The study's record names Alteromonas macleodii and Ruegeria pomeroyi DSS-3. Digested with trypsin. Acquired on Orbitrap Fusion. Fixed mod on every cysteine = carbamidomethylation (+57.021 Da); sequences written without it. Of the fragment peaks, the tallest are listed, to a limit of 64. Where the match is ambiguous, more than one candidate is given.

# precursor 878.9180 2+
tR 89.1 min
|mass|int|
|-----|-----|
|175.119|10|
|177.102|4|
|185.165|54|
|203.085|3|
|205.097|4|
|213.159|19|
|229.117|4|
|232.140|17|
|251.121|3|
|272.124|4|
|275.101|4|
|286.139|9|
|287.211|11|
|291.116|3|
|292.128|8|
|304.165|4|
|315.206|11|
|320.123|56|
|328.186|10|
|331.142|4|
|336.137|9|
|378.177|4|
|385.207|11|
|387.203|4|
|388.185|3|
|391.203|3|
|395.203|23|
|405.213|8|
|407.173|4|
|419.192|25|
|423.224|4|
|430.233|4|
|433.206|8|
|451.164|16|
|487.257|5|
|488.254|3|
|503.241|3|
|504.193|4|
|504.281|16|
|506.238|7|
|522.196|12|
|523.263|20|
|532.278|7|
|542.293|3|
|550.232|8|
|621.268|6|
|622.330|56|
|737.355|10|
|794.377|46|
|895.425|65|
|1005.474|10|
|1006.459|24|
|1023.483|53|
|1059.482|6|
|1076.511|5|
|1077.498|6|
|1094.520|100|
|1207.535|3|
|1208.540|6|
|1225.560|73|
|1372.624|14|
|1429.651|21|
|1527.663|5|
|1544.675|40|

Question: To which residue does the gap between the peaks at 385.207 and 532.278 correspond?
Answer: A difference of 147.071 is observed; it matches phenylalanine (F), residue mass 147.068.

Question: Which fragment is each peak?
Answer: {"y1": 175.119, "y2": 232.140, "y3": 395.203, "y4": 523.263, "y5": 622.330, "y6": 737.355, "y7": 794.377, "y8": 895.425, "y9": 1023.483, "y10": 1094.520, "y11": 1225.560, "y12": 1372.624, "y13": 1429.651, "y14": 1544.675, "b2": 213.159, "b3": 328.186, "b4": 385.207, "b5": 532.278, "y3-NH3": 378.177, "y4-NH3": 506.238, "y9-H2O": 1005.474, "y9-NH3": 1006.459, "y9-H2O 2+": 503.241, "y10-H2O": 1076.511, "y10-NH3": 1077.498, "y11-NH3": 1208.540, "y14-NH3": 1527.663, "a2": 185.165, "a5": 504.281, "GF-CO internal": 177.102, "MA internal": 203.085, "GF internal": 205.097, "ID internal": 229.117, "GDV internal": 272.124, "IDG internal": 286.139, "QY internal": 292.128, "DGF internal": 320.123, "MAQ internal": 331.142, "GFM internal": 336.137, "GFMA internal": 407.173, "IDGF internal": 433.206, "DGFM internal": 451.164}

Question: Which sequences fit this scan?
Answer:
- VIDGFMAQTGDVQYGR (prob. 99%)